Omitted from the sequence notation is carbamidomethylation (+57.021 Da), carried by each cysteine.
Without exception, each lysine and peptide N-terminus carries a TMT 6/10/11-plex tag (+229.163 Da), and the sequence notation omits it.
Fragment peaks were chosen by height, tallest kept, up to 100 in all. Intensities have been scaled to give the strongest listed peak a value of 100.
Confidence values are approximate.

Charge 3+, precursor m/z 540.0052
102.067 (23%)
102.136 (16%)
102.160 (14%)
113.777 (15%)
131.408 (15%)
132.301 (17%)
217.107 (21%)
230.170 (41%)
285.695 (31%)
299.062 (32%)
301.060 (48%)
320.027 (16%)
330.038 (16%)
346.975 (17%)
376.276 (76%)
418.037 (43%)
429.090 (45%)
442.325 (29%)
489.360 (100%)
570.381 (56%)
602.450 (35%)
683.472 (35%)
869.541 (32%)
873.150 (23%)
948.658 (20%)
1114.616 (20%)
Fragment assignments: 489.360: y2, 376.276: y1, 570.381: b3, 230.170: tag ion, 602.450: y3, 683.472: b4, 869.541: b6, 442.325: b2
Sequences that fit: {"LVQLADM(+15.99)LLK": "confident"}
Modified residues: oxidation on M7
Molecular formula: C68[13C]8H134N14[15N]2O19S
Monoisotopic mass: 1616.9941 Da
Mass error: -0.2 ppm
Intensity explained: 48%
Backbone bonds with an ion: 7 of 9
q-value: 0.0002
Protein: Myb-binding protein 1A (Mybbp1a, O35821)
Position in protein: 543-552
Measured neutral mass: 1616.994 Da
Residues the ladder does not order: L1-V2, A5-D6

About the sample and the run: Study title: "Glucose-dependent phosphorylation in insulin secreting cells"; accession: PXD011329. Sample species: Rattus norvegicus. RIPA lysis, TCEP reduction, iodoacetamide alkylation, methanol/chloroform precipitation, trypsin/LysC digestion, TMT10plex labelling and pooling, TiO2 phosphopeptide enrichment; nano RP-LC MS/MS on an LTQ Orbitrap Elite with C18 PepMap columns. Experimental condition: strain: INS-1E; material: cell lysate; medium: Krebs-Ringer bicarbonate HEPES buffer; multiplexed conditions: high glucose 16.7 mM and low glucose 2.5 mM at 5, 30 and 60 min. The protein sample was treated with trypsin for digestion. The spectra were recorded on LTQ Orbitrap Elite.